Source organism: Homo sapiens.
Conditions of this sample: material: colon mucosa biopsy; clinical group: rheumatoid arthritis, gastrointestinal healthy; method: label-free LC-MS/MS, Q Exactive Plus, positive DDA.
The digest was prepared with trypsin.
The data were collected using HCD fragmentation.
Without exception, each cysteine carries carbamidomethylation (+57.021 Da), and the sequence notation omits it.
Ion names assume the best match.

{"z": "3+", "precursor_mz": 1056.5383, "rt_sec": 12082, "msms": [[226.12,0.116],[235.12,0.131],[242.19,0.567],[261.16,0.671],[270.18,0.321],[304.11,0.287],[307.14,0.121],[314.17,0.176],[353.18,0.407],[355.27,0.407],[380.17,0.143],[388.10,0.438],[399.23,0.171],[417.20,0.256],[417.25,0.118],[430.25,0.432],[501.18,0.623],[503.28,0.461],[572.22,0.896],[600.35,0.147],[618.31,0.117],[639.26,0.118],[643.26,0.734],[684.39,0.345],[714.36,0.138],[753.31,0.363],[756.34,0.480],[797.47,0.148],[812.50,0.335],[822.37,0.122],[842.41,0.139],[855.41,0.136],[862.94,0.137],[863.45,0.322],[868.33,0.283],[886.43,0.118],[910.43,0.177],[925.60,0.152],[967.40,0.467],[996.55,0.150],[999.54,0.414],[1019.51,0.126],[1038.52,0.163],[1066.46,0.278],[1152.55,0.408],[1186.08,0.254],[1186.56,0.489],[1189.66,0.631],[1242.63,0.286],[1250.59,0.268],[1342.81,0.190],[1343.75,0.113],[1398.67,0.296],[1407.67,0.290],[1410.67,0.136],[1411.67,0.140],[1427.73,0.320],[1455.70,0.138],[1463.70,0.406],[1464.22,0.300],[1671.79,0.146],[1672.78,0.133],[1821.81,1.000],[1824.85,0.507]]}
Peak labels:
242.19 → b2
261.16 → y2
270.18 → internal GLV
314.17 → internal LEA
355.27 → b3
399.23 → internal GLVE
503.28 → y4
618.31 → y5
684.39 → b6
714.36 → y11(2+)
797.47 → b7
910.43 → y7
999.54 → b18-H2O(2+)
1038.52 → y8
1152.55 → y9
1186.08 → y20(2+)
1242.63 → y21(2+)
1398.67 → y24-NH3(2+)
1410.67 → y11-NH3
1411.67 → y11-NH3+i
1427.73 → y11
1463.70 → y25(2+)
1671.79 → y13
Plausible peptides: {"LKLEAELGNMQGLVEDFKNKYEDEINK": 0.90}
Theoretical neutral mass: 3166.5856 Da
Precursor error: +2.3 ppm
Explained intensity: 35%
Precursor neutral mass: 3166.593 Da